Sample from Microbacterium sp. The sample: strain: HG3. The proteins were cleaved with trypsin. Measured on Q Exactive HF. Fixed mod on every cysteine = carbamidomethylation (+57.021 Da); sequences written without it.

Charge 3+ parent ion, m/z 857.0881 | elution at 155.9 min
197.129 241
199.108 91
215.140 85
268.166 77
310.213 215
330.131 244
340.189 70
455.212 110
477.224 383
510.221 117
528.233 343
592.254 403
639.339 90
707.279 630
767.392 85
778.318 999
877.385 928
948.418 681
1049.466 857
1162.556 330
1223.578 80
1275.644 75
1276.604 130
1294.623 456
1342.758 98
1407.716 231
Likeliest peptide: VDDPTPIEDLAGAIITAVADDCAAR - 99%
Modifications: only the fixed ones
Intensity explained: 94%
Identified fragments: 778.318 = y7 | 877.385 = y8 | 1049.466 = y10 | 948.418 = y9 | 707.279 = y6 | 1294.623 = b13 | 592.254 = y5 | 477.224 = y4 | 528.233 = b5 | 1162.556 = y11 | 330.131 = b3 | 197.129 = internal-IT-H2O | 1407.716 = b14 | 1276.604 = b13-H2O | 510.221 = b5-H2O | 455.212 = internal-PIED | 199.108 = internal-PT | 639.339 = internal-PIEDLA | 215.140 = internal-IT | 1223.578 = b12 | 1275.644 = y12 | 340.189 = internal-PIE